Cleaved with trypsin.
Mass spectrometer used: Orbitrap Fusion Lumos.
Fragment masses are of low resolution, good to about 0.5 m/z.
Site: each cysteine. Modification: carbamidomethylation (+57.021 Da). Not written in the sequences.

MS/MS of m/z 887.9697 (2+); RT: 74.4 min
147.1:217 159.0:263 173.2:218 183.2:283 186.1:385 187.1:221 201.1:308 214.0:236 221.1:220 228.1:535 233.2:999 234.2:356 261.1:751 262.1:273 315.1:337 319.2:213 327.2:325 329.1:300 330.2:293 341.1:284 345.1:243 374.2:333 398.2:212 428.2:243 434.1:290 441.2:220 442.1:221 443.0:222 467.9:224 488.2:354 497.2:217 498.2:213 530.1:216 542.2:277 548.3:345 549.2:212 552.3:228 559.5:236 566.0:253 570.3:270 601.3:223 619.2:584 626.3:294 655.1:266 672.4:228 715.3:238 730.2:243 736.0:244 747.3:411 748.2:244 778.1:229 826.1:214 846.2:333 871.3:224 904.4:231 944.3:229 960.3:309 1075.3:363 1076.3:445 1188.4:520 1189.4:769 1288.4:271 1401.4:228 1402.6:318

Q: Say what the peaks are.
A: 147.1: y1; 233.2: a2; 261.1: b2; 345.1: y3-H2O; 374.2: b3; 434.1: y4; 488.2: b4; 530.1: y5-H2O; 548.3: y5; 570.3: b5-NH3; 601.3: y6-H2O; 619.2: y6; 672.4: a6; 730.2: y7-NH3; 747.3: y7; 748.2: y7 13C; 846.2: y8; 960.3: y9; 1075.3: y10; 1188.4: y11; 1401.4: y13

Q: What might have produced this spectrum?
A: FLLNVLDNVQANAESK 0.99

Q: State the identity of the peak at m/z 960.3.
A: Peak m/z 960.3 -> y9: the last 9 residues (NVQANAESK), charge 1+.

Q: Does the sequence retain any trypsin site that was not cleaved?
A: Missed cleavages: none.